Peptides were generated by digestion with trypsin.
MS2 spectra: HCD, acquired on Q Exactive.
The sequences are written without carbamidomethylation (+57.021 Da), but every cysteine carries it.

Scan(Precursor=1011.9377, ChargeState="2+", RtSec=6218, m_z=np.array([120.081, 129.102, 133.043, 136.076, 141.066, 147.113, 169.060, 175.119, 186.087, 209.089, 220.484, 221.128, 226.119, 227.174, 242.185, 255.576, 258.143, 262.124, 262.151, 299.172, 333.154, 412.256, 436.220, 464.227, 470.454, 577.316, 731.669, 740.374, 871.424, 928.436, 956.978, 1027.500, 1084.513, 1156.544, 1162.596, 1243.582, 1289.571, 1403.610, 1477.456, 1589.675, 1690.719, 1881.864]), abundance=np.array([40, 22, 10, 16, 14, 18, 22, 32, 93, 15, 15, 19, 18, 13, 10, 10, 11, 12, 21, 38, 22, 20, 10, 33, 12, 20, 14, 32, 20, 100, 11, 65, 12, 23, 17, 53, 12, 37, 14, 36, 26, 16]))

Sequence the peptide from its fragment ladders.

The precursor ion (m/z 1011.9377, charge 2+) has a neutral mass of 2021.861 Da.

Reading from the C-terminal end, the y series starts at water plus a proton (19.018):
y1 175.119: +156.101 = R
y2 262.151: +87.032 = S
y4 464.227: +202.076 = tentatively A + M, or D + S, or T + T, order unknown
y5 577.316: +113.089 = L/I
y6 740.374: +163.058 = Y
y7 871.424: +131.050 = M
y8 928.436: +57.012 = G
y9 1027.500: +99.064 = V
y10 1156.544: +129.044 = E
y11 1243.582: +87.038 = S
y12 1403.610: +160.028 = C(+57.02)
y(n) 1589.675: +186.065 = tentatively W, or A + D, or E + G, order unknown
y(n) 1690.719: +101.044 = T
From the final y ion to the full peptide (MH+): 332.15 = a gap (residues unknown)

b ions read from the N-terminal end; the starting point is a proton (1.007):
b2 186.087: +185.080 = tentatively A + N, or G + Q, order unknown
b3 333.154: +147.067 = F

Partial sequence: [185.080 Da]FT[186.065 Da]CSEVGMYL[202.076 Da]SR. Read L as L or I.

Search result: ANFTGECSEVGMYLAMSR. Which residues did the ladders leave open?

The gap of 185.080 is AN, calculated 185.080.
The gap of 186.065 is GE, calculated 186.064.
The gap of 202.076 is AM, calculated 202.078.
The peptide's calculated mass is 2021.865 Da.

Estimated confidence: 99%
Ions assigned: y8 at 928.44, b2 at 186.09, y9 at 1027.50, y11 at 1243.58, F immonium at 120.08, y12 at 1403.61, y14 at 1589.68, y4 at 464.23, y1 at 175.12, y6 at 740.37, y15 at 1690.72, y10 at 1156.54, b3 at 333.15, b2-NH3 at 169.06, y2 at 262.15, y5 at 577.32, y7 at 871.42, Y immonium at 136.08, C(cam) immonium at 133.04